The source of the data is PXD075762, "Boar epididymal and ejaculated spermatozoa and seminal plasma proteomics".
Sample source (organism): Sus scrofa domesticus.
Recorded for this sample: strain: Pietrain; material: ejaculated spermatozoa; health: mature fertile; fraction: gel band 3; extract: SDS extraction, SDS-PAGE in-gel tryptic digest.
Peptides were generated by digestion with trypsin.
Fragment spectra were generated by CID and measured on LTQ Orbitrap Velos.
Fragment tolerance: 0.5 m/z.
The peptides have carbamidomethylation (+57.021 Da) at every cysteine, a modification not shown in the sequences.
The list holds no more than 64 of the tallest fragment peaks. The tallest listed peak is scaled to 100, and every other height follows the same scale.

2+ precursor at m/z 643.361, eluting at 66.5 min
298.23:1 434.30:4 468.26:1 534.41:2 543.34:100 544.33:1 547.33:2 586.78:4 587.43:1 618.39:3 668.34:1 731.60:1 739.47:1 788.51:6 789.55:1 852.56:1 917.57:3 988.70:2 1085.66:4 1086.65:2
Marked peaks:
434.30,y_3
547.33,y_4
618.39,y_5
788.51,y_7
917.57,y_8
1085.66,y_10
543.34,y_10++
586.78,y_11++
298.23,b_3
739.47,b_8
852.56,b_9
534.41,y_10-H2O++
789.55,y_7 M+1
1086.65,y_10 M+1
Peptide: ISPAEGIALWTK (prob. 0.99)
Bond coverage: 8 of 11
Measured neutral mass: 1284.707 Da
Stretches of unproven order: G6-I7, W10-K12